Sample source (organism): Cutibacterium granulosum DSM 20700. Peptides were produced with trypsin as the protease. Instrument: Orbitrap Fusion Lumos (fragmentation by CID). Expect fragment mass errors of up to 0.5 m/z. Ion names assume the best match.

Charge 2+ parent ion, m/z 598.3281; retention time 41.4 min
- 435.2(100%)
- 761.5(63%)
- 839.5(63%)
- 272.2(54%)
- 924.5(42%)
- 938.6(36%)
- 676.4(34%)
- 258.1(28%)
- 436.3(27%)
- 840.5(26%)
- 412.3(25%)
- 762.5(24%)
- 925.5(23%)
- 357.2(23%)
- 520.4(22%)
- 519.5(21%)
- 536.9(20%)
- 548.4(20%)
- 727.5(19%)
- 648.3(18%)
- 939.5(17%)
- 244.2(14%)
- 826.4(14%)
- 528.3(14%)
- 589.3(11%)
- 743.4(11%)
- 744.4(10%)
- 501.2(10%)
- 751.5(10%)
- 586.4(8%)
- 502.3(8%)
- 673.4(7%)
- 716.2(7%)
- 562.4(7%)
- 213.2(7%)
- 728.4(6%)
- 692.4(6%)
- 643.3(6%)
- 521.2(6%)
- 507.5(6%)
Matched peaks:
- b3, 258.1
- y2, 272.2
- b4, 357.2
- y3, 435.2
- y3 isotope, 436.3
- y8²⁺, 519.5
- b5, 520.4
- b5 isotope, 521.2
- y4, 548.4
- p-H2O²⁺, 589.3
- b6, 648.3
- y5, 676.4
- b7-H2O, 743.4
- b7, 761.5
- b7 isotope, 762.5
- y6, 839.5
- y6 isotope, 840.5
- b8, 924.5
- b8 isotope, 925.5
- y7, 938.6
- y7 isotope, 939.5
Proposed peptide: SAVVYQIYPR - high
PTMs: none; Calculated mass: 1194.6397 Da; Precursor error: +1.6 ppm; Explained intensity: 77%; Bond coverage: 7 of 9; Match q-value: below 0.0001; Taxon: Cutibacterium granulosum